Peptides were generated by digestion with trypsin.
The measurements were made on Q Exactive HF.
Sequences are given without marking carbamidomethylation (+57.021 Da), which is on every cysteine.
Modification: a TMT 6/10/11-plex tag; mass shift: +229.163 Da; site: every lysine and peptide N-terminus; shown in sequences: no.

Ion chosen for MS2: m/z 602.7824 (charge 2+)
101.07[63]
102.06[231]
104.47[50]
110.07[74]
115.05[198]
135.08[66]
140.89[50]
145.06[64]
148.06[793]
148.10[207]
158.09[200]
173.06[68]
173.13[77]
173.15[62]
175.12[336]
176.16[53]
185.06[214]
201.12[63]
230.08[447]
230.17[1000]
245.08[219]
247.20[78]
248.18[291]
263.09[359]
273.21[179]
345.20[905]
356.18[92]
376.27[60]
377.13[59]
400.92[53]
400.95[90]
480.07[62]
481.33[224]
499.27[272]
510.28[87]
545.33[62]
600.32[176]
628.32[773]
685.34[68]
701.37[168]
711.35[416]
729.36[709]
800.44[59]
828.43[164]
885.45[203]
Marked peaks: 230.17: whole tag | 345.20: b1+ | 148.06: y1+ | 628.32: b4+ | 729.36: b5+ | 230.08: internal-GGD | 711.35: b5-H2O+ | 263.09: y2+ | 499.27: b3+ | 102.06: Imm-E | 245.08: y2-H2O+ | 885.45: b7+ | 115.05: internal-GG | 600.32: a4+ | 701.37: a5+ | 828.43: b6+ | 173.13: internal-TV-CO | 173.06: internal-GD | 145.06: internal-GD-CO | 201.12: internal-TV | 377.13: y4+ | 800.44: a6+
Candidate: DPGETVGGDE
Est. probability: 99%
Not ruled out: none close
Theoretical neutral mass: 1203.5458 Da; Precursor mass error: +3.7 ppm; Matched intensity: 73%; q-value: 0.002